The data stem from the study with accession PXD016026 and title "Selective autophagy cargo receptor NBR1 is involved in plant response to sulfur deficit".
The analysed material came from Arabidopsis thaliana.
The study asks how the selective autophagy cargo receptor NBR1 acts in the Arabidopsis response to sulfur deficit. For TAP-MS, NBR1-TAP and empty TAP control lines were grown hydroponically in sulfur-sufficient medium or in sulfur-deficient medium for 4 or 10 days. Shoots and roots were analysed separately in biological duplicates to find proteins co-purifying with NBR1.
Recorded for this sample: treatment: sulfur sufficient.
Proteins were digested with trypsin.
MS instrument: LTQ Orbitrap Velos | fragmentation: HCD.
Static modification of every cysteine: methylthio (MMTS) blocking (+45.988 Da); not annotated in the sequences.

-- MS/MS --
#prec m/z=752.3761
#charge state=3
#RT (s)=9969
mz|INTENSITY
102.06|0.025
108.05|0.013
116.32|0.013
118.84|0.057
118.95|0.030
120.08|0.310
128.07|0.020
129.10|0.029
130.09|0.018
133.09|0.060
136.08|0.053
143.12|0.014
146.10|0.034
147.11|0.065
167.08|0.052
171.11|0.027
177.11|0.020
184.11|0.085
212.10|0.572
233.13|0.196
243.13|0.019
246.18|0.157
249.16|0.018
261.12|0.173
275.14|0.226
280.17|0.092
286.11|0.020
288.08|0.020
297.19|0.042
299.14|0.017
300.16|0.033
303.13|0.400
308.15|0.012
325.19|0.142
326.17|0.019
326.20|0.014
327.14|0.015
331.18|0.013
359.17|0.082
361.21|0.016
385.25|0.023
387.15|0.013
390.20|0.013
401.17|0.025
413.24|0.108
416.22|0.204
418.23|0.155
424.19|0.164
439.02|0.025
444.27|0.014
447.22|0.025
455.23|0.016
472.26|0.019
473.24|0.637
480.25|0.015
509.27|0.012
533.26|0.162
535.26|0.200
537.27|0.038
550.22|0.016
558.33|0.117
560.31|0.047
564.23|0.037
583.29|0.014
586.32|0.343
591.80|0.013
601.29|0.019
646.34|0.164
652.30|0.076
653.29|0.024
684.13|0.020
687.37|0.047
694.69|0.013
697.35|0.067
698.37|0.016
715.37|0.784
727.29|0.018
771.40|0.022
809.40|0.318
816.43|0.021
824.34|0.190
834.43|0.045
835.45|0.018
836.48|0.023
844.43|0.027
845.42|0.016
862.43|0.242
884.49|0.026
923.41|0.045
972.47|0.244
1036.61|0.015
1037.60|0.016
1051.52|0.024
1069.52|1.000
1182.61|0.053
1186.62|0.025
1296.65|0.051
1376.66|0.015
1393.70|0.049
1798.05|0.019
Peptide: (+26.02)-FELGLEFPNLPYYIDGDVK
Posterior probability: 90%
Lower-ranked matches: none in contention
Modifications: an acetaldehyde adduct on the N-terminus; Theoretical neutral mass: 2254.1198 Da; Bonds covered: 17 of 18; Source protein: Glutathione S-transferase class-mu 26 kDa isozyme (P08515); Observed mass: 2254.106 Da; Order not shown by the fragments: F1-E2
Peak annotations:
147.11	y1
246.18	y2
361.21	y3
418.23	y4
533.26	y5
646.34	y6
809.40	y7
972.47	y8
1069.52	y9
535.26	y9^2
1182.61	y10
591.80	y10^2
1296.65	y11
1393.70	y12
697.35	y12^2
303.13	b2
416.22	b3
473.24	b4
586.32	b5
715.37	b6
862.43	b7
1186.62	b10
129.10	y1-H2O
130.09	y1-NH3
1051.52	y9-H2O
583.29	y10-NH3^2
455.23	b4-H2O
844.43	b7-H2O
146.10	a1
275.14	a2
558.33	a5
687.37	a6
834.43	a7
143.12	internal LG-CO
171.11	internal LG
184.11	internal PN-CO
212.10	internal PN
233.13	internal PY-CO
243.13	internal EL
261.12	internal PY
288.08	internal DGD
299.14	internal YY-CO
300.16	internal ELG
325.19	internal PNL
327.14	internal YY
359.17	internal FPN
387.15	internal DGDV
390.20	internal LEF
401.17	internal IDGD
413.24	internal ELGL
424.19	internal PYY
447.22	internal GLEF
472.26	internal FPNL
537.27	internal LPYY
652.30	internal PYYID
102.06	imm E
120.08	imm F
136.08	imm Y